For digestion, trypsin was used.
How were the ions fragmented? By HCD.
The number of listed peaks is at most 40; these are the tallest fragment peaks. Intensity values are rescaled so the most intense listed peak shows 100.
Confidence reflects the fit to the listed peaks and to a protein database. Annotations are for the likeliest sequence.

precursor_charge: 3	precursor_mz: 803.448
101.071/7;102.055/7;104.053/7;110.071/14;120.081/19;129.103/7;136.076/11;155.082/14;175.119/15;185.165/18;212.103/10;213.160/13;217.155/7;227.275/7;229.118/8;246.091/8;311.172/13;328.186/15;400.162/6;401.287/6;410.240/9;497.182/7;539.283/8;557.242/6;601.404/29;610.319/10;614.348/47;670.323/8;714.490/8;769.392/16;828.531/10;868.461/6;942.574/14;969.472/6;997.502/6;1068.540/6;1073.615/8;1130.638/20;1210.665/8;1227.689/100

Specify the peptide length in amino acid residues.
22 residues long.

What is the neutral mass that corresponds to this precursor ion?
2407.322 Da, from (m/z − 1.00728) × 3.

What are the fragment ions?
175.12,y1
401.29,y3
601.40,y5
714.49,y6
828.53,y7
942.57,y8
1073.62,y9
1130.64,y10
1227.69,y11
614.35,y11^2
213.16,b2
328.19,b3
670.32,b6
769.39,b7
868.46,b8
997.50,b9
1068.54,b10
1210.67,y11-NH3
185.17,a2
155.08,internal PG
212.10,internal PN
229.12,internal VE
246.09,internal MN
311.17,internal PNV
400.16,internal PGMN
410.24,internal PNVV
539.28,internal PNVVE
610.32,internal PNVVEA
102.06,Imm-E
104.05,Imm-M

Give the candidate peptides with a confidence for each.
LVDMPNVVEAIPGMNNITVILR (fairly confident, 90%)

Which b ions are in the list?
b2, b3, b6, b7, b8, b9 and b10.

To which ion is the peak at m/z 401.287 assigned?
The peak at m/z 401.287 belongs to y3, i.e. the last 3 residues (ILR), charge 1+.